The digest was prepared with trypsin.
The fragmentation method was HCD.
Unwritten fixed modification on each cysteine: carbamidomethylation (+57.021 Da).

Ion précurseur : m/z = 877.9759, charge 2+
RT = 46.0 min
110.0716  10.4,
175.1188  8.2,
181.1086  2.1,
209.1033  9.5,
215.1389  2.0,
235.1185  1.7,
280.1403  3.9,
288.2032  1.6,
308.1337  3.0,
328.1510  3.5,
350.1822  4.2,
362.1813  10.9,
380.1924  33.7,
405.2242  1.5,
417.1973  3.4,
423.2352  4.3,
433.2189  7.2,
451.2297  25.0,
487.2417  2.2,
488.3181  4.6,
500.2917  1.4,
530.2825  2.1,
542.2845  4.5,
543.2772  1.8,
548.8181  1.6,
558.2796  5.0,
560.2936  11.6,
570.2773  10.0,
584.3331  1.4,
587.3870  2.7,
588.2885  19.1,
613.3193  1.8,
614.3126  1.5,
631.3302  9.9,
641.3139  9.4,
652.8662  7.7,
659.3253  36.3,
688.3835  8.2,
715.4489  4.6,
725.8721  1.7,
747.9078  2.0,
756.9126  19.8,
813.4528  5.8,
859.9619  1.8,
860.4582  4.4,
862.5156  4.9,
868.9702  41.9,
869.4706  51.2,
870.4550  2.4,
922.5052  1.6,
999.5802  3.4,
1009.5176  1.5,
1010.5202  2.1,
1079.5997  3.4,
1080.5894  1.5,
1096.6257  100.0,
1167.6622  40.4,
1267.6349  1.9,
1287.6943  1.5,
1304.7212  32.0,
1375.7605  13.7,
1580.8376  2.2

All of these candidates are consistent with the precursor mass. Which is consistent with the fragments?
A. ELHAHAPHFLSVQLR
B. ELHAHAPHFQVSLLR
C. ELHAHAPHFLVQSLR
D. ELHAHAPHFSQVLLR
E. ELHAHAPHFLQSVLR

Answer: B

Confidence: confident, 99%
Peak assignments:
110.0716: Imm-H
175.1188: y1
181.1086: int(HA-CO)
209.1033: int(HA)
215.1389: a2
235.1185: int(PH)
280.1403: int(AHA)
288.2032: y2
362.1813: b3-H2O
380.1924: b3
417.1973: int(HAHA)
423.2352: a4
433.2189: b4-H2O
451.2297: b4
488.3181: y4
500.2917: y8++
548.8181: y9++
560.2936: a5
570.2773: b5-H2O
584.3331: y10++
587.3870: y5
588.2885: b5
631.3302: a6
641.3139: b6-H2O
652.8662: y11++
659.3253: b6
688.3835: y12++
715.4489: y6
747.9078: y13-H2O++
756.9126: y13++
813.4528: y14++
862.5156: y7
868.9702: p-H2O++
869.4706: p-NH3++
999.5802: y8
1079.5997: y9-NH3
1096.6257: y9
1167.6622: y10
1267.6349: b11
1287.6943: y11-NH3
1304.7212: y11
1375.7605: y12
1580.8376: b14